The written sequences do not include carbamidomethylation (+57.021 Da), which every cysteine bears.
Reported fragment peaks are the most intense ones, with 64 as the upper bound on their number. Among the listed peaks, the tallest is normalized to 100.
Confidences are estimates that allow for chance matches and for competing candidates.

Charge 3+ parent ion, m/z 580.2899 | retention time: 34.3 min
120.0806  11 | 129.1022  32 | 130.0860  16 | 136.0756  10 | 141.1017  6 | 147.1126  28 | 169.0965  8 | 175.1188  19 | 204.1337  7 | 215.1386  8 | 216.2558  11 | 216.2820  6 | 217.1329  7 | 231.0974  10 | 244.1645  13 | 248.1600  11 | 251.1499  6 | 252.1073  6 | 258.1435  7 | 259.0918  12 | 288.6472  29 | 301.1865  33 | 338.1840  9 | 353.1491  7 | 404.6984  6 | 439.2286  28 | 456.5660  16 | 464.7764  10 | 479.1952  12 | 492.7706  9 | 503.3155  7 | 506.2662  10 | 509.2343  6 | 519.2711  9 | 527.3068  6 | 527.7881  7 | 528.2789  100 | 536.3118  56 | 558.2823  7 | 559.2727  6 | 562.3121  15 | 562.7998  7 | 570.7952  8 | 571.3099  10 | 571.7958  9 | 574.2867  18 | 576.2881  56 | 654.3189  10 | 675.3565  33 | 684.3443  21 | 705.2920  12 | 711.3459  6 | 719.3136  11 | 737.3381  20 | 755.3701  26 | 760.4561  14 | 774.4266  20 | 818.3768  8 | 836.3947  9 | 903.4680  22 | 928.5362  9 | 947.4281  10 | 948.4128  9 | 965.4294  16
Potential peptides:
* EEIHNNVEVVHTYR (0.99)
Modifications: none; Molecular formula: C75H115N23O25; Theoretical neutral mass: 1737.8434 Da; Precursor mass error: +2.5 ppm; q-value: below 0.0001; Order not fixed by the main ion series: N5-V7
Identified fragments: immonium Y = 136.0756, y1 = 175.1188, a2 = 231.0974, b2 = 259.0918, y4 2+ = 288.6472, y2 = 338.1840, y3 = 439.2286, y11 3+ = 456.5660, y8-H2O 2+ = 492.7706, b4 = 509.2343, y4-H2O = 558.2823, prec-H2O 3+ = 574.2867, y4 = 576.2881, y5 = 675.3565, y11 2+ = 684.3443, b6-H2O = 719.3136, y6 = 774.4266, b7-H2O = 818.3768, b7 = 836.3947, y7 = 903.4680, b8-H2O = 947.4281, b8-NH3 = 948.4128, b8 = 965.4294

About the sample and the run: Origin (species): Mus musculus. Recorded for this sample: strain: C57BL/6; material: jejunum enterocytes. Proteins were cut into peptides with trypsin. Note that fragmentation was by HCD.